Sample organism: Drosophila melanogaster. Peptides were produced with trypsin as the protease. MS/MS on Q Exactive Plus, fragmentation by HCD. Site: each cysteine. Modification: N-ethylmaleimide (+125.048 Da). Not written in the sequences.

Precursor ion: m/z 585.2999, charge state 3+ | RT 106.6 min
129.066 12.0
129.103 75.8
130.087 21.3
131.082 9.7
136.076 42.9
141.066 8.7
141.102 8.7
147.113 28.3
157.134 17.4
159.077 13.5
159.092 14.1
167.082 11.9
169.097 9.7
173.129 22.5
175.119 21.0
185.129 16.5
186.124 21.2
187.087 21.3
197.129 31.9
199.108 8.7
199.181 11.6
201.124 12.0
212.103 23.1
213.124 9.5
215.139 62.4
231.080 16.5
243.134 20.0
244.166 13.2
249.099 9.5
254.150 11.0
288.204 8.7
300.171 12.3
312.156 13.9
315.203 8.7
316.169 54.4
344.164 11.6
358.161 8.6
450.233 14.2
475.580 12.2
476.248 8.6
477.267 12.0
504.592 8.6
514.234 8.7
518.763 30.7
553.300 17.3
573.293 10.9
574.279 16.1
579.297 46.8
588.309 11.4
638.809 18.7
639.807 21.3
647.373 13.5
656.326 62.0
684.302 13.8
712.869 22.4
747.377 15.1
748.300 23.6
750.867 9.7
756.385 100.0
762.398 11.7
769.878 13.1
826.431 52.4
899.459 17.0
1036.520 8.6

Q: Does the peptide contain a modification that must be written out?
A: No modification to report.

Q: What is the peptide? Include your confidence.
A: ELSLFQHHDGITGTAK
How sure: very high, 99%

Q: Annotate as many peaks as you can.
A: 147.113: y1, 477.267: y5, 647.373: y7, 762.398: y8, 899.459: y9, 450.233: y9^2, 1036.520: y10, 518.763: y10^2, 656.326: y12^2, 712.869: y13^2, 475.580: y13^3, 756.385: y14^2, 504.592: y14^3, 243.134: b2, 129.103: y1-18, 130.087: y1-17, 201.124: y2-17, 574.279: y11-17^2, 747.377: y14-18^2, 312.156: b3-18, 215.139: a2, 579.297: parent-18^3, 476.248: internal-SLFQ